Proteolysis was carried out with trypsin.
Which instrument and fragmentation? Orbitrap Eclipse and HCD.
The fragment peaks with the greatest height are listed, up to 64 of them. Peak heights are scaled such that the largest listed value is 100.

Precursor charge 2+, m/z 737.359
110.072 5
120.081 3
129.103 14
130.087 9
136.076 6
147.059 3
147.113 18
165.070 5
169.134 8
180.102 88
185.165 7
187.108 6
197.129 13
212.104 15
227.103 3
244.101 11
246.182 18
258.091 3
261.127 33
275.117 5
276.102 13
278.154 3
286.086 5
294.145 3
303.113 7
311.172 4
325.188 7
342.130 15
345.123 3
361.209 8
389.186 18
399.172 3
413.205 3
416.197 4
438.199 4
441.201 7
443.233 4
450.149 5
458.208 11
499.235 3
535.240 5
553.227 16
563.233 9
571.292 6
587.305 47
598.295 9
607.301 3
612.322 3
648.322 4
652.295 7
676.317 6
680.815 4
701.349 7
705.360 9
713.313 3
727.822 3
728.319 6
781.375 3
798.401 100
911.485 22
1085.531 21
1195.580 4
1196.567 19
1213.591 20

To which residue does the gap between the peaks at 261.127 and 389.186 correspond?
The residue matching the gap of 128.059 is glutamine (Q), residue mass 128.059.

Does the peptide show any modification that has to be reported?
Yes. Modification(s): oxidation on M2 and propionamide on C4.

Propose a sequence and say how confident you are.
LM[+15.9949]QC[+71.0371]LPNPEDVK
Confidence: strong, 90%
Other candidates: nothing close

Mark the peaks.
y1 (147.113), y2 (246.182), y3 (361.209), y5 (587.305), y6 (701.349), y7 (798.401), y8 (911.485), y9 (1085.531), y10 (1213.591), y10++ (607.301), y11++ (680.815), b2 (261.127), b3 (389.186), b4 (563.233), b5 (676.317), y1-H2O (129.103), y1-NH3 (130.087), y7-NH3 (781.375), y10-H2O (1195.580), y10-NH3 (1196.567), y10-H2O++ (598.295), b2-CH4SO (197.129), b3-CH4SO (325.188), b4-CH4SO (499.235), b5-CH4SO (612.322), a4 (535.240), a5 (648.322), parent-CH4SO++ (705.360), int(PN) (212.104), int(PE) (227.103), int(QC[+71.0371]-CO) (275.117), int(M[+15.9949]Q) (276.102), int(QC[+71.0371]) (303.113), int(PED) (342.130), int(QC[+71.0371]L) (416.197), int(PNPE) (438.199), int(PEDV) (441.201), int(M[+15.9949]QC[+71.0371]) (450.149), int(PNPED) (553.227), int(PNPEDV) (652.295)

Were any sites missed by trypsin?
No missed sites.